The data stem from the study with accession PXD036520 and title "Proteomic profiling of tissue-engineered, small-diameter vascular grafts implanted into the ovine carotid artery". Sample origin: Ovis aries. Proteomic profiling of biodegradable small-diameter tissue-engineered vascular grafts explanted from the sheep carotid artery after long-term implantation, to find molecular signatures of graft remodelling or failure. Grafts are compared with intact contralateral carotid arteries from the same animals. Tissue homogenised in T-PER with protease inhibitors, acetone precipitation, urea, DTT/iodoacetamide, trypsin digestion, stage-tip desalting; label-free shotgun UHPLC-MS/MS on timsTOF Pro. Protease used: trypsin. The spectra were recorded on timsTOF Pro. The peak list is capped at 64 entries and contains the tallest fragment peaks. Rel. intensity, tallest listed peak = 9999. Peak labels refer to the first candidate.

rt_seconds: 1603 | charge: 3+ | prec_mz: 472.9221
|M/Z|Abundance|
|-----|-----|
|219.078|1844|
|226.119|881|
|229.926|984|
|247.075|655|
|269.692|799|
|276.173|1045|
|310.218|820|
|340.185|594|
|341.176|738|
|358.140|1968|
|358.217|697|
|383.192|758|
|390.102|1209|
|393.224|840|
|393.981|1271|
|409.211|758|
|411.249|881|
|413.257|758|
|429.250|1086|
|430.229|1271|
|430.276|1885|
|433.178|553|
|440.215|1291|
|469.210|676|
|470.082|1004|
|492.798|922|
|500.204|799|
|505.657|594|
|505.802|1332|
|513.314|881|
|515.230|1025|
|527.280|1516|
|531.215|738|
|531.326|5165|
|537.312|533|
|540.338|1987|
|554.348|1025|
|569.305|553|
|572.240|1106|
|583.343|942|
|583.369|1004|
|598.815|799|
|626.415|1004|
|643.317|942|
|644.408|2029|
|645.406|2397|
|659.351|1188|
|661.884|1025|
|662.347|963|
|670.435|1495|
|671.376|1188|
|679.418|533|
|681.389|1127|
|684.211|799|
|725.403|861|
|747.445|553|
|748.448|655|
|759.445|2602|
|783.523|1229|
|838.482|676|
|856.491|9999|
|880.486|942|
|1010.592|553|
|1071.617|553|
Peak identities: y8 (856.49), y5 (531.33), y7 (759.45), y6 (644.41), y4 (430.28), a2 (219.08), internal-DVSK (430.23), y9^2 (492.80), y5-H2O (513.31), y4-NH3 (413.26), y8-H2O (838.48), b2 (247.08), b4 (433.18), y10 (1071.62)
Peptide: MDVSKPDLTAALR
Chance of being right: 99%
Modified residues: none; Chemical formula: C60H105N17O20S; Calculated mass: 1415.7442 Da; Intensity explained: 37%; Cleavages seen: 8 of 12; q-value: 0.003; Protein match: Vimentin (JEQ12_004197, A0A6P3EK74); Position in protein: 258-270; Taxon: Ovis aries; Precursor neutral mass: 1415.744 Da; Specificity: one end was not made by the enzyme; Order not fixed by the main ion series: M1-D2, A10-R13